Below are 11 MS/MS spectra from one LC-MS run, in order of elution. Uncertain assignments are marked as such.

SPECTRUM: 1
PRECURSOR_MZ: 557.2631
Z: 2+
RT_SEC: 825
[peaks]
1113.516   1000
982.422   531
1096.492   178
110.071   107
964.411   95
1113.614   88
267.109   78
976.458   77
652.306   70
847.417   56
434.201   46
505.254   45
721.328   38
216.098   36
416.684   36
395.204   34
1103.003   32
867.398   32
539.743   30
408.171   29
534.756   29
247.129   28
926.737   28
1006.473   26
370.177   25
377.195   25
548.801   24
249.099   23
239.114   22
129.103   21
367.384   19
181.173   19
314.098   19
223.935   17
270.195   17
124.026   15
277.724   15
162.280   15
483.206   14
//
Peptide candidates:
- HEKQESQDL	high, 99%
Mods: none
Elemental formula: C45H72N14O19
Fragment assignments: 1113.516 [precursor+], 982.422 [b8+], 110.071 [immonium H], 964.411 [b8-H2O+], 267.109 [b2+], 976.458 [y8+], 652.306 [b5+], 847.417 [y7+], 434.201 [b7++], 505.254 [b4-H2O+], 721.328 [b6-H2O+], 216.098 [int(SQ)], 395.204 [b3+], 867.398 [b7+], 247.129 [y2+], 370.177 [b6++], 377.195 [b3-H2O+], 249.099 [b2-H2O+], 239.114 [a2+], 483.206 [b8-NH3++]

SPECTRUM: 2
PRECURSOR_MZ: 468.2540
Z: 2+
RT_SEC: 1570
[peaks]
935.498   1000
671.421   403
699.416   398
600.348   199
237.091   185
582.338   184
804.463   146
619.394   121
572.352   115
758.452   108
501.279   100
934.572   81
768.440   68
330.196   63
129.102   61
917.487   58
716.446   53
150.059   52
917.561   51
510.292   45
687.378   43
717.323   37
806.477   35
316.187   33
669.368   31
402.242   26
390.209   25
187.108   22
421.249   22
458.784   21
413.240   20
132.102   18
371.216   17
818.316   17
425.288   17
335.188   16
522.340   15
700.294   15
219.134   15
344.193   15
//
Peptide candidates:
- RDTKVVSM	high, 99%
Mods: none
Elemental formula: C38H70N12O13S
Fragment assignments: 935.498 [precursor+], 671.421 [a6+], 699.416 [b6+], 600.348 [b5+], 237.091 [y2+], 582.338 [b5-H2O+], 572.352 [a5+], 501.279 [b4+], 768.440 [b7-H2O+], 150.059 [y1+]
Looks chimeric with: KPKAPPPSL, 2+, precursor 467.79. Ions: 132.102 [y1+], 219.134 [y2+], 316.187 [y3+], 413.240 [y4+], 425.288 [b4+], 510.292 [y5+], 522.340 [b5+], 619.394 [b6+], 716.446 [b7+], 806.477 [y8+]

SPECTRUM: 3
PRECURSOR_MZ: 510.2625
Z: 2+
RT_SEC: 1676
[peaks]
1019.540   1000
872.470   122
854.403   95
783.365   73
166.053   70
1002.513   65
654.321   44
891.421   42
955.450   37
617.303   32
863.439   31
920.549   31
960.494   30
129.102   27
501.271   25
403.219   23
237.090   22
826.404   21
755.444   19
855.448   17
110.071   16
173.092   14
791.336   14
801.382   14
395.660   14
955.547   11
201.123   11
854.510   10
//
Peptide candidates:
- KSYTHPSSL	fairly high, 90%
Mods: none
Elemental formula: C45H70N12O15
Fragment assignments: 783.365 [b7-H2O+], 891.421 [y8+], 617.303 [b5+], 403.219 [y4+], 110.071 [immonium H], 801.382 [b7+], 201.123 [y2-H2O+]

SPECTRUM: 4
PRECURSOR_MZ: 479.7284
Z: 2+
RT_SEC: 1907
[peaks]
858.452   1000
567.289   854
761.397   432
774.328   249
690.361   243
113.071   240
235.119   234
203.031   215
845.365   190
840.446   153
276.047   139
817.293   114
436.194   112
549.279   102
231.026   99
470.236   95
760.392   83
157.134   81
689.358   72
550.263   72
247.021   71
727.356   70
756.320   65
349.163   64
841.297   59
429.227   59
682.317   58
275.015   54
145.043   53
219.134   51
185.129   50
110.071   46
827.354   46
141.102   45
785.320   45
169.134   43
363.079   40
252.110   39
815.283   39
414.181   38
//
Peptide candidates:
- IATDDSHSL	fairly high, 90%
Mods: none
Elemental formula: C39H63N11O17
Fragment assignments: 774.328 [y7+], 845.365 [y8+], 157.134 [a2+], 756.320 [y7-H2O+], 219.134 [y2+], 185.129 [b2+], 110.071 [immonium H], 827.354 [b8+], 414.181 [b8++]

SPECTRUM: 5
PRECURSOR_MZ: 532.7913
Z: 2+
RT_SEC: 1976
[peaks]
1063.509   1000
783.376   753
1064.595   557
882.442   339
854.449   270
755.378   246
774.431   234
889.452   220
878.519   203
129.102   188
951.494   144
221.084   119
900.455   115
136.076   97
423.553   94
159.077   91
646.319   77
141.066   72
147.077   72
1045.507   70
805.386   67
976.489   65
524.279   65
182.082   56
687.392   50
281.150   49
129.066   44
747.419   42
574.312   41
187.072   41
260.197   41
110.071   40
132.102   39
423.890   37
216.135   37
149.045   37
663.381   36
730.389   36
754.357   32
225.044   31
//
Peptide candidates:
- GESKFQQKL	fairly high, 90%
Mods: none
Elemental formula: C47H77N13O15
Fragment assignments: 878.519 [y7+], 159.077 [a2+], 805.386 [b7+], 524.279 [precursor-NH3++], 187.072 [b2+], 260.197 [y2+], 132.102 [y1+], 663.381 [y5+]
Looks chimeric with: SSDSLRHVY, 2+, precursor 532.26. Ions: 182.082 [y1+], 281.150 [y2+], 574.312 [y4+], 646.319 [b6+], 687.392 [y5+], 774.431 [y6+], 783.376 [b7+], 882.442 [b8+], 889.452 [y7+], 976.489 [y8+]

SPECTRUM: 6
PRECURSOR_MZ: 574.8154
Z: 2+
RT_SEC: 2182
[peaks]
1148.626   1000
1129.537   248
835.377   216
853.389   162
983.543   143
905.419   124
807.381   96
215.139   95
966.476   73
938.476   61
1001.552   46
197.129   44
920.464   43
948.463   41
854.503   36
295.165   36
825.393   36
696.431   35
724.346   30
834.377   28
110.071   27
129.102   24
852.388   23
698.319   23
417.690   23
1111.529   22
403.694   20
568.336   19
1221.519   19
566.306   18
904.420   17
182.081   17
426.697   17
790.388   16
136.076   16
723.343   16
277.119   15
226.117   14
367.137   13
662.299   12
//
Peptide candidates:
- RWPKKSAEF	fairly high, 90%
Mods: none
Elemental formula: C54H81N15O13
Fragment assignments: 1148.626 [precursor+], 983.543 [b8+], 854.503 [b7+], 696.431 [b5+], 568.336 [b4+], 566.306 [precursor-NH3++], 277.119 [y2-H2O+]

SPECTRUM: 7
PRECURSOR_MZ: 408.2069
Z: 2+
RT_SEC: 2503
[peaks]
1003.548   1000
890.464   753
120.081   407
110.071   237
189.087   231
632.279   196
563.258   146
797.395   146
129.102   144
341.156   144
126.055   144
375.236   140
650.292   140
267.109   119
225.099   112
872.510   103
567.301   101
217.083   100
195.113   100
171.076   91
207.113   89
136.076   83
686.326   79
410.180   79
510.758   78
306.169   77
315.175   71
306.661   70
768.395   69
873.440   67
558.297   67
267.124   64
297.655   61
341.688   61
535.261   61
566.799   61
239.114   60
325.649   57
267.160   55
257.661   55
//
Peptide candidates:
- HEGFAAAL	very low, 25%
- none of these	medium, 75%
Fragment assignments: 120.081 [immonium F], 110.071 [immonium H], 267.109 [b2+], 239.114 [a2+]

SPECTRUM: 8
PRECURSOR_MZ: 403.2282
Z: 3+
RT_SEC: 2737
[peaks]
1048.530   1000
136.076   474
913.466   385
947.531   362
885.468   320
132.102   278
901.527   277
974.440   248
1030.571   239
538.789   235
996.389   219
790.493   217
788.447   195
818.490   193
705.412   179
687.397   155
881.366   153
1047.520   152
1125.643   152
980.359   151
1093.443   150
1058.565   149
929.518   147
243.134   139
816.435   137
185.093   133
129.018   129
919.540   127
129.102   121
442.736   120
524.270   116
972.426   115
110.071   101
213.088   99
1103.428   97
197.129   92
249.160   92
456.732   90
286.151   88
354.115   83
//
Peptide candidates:
- REKKYLEEL	high, 99%
Mods: none
Elemental formula: C54H90N14O17
Fragment assignments: 136.076 [immonium Y], 947.531 [b7+], 132.102 [y1+], 538.789 [b8++], 790.493 [a6+], 818.490 [b6+], 705.412 [b5+], 687.397 [b5-H2O+], 1058.565 [b8-H2O+], 929.518 [b7-H2O+], 243.134 [y2-H2O+], 919.540 [a7+], 286.151 [b2+]

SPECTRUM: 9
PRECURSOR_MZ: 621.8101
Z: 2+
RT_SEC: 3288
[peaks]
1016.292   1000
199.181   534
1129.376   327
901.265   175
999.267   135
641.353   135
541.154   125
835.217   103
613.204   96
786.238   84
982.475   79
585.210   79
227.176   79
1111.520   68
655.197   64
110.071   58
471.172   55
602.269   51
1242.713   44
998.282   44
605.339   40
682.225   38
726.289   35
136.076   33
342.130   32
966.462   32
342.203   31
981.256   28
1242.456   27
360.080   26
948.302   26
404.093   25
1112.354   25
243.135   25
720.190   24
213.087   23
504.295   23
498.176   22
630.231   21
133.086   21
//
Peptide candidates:
- HPGHVLPDEEL	fairly high, 90%
Mods: none
Elemental formula: C55H83N15O18
Fragment assignments: 641.353 [b6+], 982.475 [b9+], 1111.520 [b10+], 110.071 [immonium H], 602.269 [y5+], 243.135 [y2-H2O+]

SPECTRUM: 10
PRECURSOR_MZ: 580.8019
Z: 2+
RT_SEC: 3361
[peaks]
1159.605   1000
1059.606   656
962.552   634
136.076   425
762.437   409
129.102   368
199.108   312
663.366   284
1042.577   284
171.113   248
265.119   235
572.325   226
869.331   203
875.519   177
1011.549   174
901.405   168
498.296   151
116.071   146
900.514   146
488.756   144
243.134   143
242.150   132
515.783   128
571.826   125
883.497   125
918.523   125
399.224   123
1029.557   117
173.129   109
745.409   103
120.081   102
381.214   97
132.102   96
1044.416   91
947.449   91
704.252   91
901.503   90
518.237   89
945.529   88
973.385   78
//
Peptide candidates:
- KEQEEAWKL	fairly high, 90%
Mods: none
Elemental formula: C52H81N13O17
Fragment assignments: 901.405 [b7+], 132.102 [y1+]
Looks chimeric with: TPSLVKSTSQL, 2+, precursor 580.83. Ions: 199.108 [b2+], 399.224 [b4+], 498.296 [b5+], 663.366 [y6+], 762.437 [y7+], 875.519 [y8+], 901.503 [b9+], 962.552 [y9+], 1029.557 [b10+], 1059.606 [y10+]

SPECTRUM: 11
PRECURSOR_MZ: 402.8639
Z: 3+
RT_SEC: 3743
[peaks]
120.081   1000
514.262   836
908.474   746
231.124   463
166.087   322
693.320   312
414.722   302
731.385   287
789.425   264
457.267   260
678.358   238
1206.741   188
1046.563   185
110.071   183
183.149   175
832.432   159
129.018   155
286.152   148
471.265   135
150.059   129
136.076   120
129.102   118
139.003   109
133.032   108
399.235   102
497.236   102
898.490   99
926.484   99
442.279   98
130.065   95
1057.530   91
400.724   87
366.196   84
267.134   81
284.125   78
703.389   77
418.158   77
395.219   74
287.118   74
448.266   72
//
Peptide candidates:
- RELDFKHMM	high, 99%
Mods: none
Elemental formula: C52H83N15O14S2
Fragment assignments: 120.081 [immonium F], 514.262 [b4+], 908.474 [b7-H2O+], 693.320 [y5+], 789.425 [b6+], 110.071 [immonium H], 286.152 [b2+], 150.059 [y1+], 399.235 [b3+], 497.236 [b4-NH3+], 898.490 [a7+], 926.484 [b7+], 1057.530 [b8+], 418.158 [y3+], 395.219 [b6++]

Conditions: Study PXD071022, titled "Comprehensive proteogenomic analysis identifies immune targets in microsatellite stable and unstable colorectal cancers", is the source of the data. The material is from Homo sapiens. Protease treatment was omitted before the peptides were measured. Instrument: Orbitrap Ascend.